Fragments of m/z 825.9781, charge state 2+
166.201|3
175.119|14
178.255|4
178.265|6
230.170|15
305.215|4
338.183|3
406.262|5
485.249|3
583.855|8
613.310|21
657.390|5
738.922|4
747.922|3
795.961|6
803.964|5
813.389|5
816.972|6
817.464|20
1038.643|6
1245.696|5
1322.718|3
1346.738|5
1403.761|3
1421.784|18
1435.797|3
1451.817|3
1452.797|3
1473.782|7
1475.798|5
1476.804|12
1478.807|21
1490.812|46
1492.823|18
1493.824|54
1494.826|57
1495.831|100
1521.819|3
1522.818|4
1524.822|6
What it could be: {"[+304.2071]-TK[+304.2071]AEQFYR": 0.99}
Formula: C63[13C]14H121N15[15N]4O20
Share of listed intensity explained: 21%
Bonds covered: 6 of 7
Protein: 2-oxoglutarate dehydrogenase-like, mitochondrial (Ogdhl, E9Q7L0)
Organism: Mus musculus
Order not fixed by the main ion series: A3-E4
Interpreted peaks:
  175.119 y1
  338.183 y2
  485.249 y3
  613.310 y4
  813.389 y6
  1245.696 y7
  406.262 b1
  1038.643 b4
  583.855 b5(2+)
  657.390 b6(2+)
  738.922 b7(2+)
  816.972 prec-H2O(2+)
  817.464 prec-NH3(2+)
  305.215 intact tag

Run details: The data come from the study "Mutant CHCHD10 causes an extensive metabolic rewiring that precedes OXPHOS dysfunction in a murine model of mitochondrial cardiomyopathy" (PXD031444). In terms of species, the sample is from Mus musculus. Protein cleavage by trypsin. The measurements used Orbitrap Fusion Lumos as the mass spectrometer and HCD for fragmentation.